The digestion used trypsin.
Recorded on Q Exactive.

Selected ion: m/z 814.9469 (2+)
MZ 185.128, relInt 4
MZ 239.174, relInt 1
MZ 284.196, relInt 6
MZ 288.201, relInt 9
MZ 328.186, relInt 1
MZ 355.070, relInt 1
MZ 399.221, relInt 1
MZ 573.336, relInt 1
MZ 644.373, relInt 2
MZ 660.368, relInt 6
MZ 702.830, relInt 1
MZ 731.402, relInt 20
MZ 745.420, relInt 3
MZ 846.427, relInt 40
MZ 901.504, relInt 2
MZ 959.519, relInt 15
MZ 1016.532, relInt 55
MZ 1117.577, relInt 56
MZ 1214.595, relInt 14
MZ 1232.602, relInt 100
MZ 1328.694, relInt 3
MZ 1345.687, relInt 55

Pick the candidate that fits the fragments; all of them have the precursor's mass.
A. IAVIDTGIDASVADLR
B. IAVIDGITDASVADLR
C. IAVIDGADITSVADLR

Final answer: A, IAVIDTGIDASVADLR. b and y ions matched in the spectrum: 12 for A, 10 for B and 8 for C.

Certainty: 99%
Peak labels:
288.201 y2
573.336 y5
660.368 y6
731.402 y7
846.427 y8
959.519 y9
1016.532 y10
1117.577 y11
1232.602 y12
1345.687 y13
185.128 b2
284.196 b3
1214.595 y12-H2O
328.186 internal VID
399.221 internal AVID